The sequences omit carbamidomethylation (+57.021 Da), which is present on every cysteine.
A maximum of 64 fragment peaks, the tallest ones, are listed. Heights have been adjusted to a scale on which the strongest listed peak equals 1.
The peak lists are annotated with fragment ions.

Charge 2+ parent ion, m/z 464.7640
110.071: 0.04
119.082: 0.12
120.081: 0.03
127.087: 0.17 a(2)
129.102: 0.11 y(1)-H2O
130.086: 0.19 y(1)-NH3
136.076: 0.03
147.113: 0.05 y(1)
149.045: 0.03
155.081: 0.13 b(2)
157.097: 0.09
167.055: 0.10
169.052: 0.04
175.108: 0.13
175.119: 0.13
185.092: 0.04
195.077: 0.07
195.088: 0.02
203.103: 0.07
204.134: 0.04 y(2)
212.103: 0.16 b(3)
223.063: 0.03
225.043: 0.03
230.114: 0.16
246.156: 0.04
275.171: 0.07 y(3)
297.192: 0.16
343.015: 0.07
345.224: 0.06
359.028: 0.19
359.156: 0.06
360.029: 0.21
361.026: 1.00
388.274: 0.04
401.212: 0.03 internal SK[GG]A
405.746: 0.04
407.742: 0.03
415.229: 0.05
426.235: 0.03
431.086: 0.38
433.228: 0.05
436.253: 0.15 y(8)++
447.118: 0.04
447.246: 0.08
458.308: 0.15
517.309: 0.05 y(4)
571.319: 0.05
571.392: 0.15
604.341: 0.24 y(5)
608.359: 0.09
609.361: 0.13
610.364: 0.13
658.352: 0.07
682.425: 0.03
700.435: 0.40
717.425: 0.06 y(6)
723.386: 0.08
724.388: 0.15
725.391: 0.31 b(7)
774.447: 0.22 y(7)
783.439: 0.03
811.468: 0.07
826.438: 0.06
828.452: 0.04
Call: GPGLSK[GG]AGK
How sure: 99%
Modifications: a diglycine remnant of ubiquitin on K6
Precursor error: -0.4 ppm
Matched intensity: 27%
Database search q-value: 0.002
Taxon: Phaffia rhodozyma
Termini: one end was not made by the enzyme

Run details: Sample from Phaffia rhodozyma. Sample conditions: strain: CBS 6938; genotype: wild type; material: cells; time: 12 h culture; extract: K-ε-GG ubiquitin remnant peptide enrichment. Digest: trypsin. Acquisition details: instrument Q Exactive HF-X, fragmentation HCD.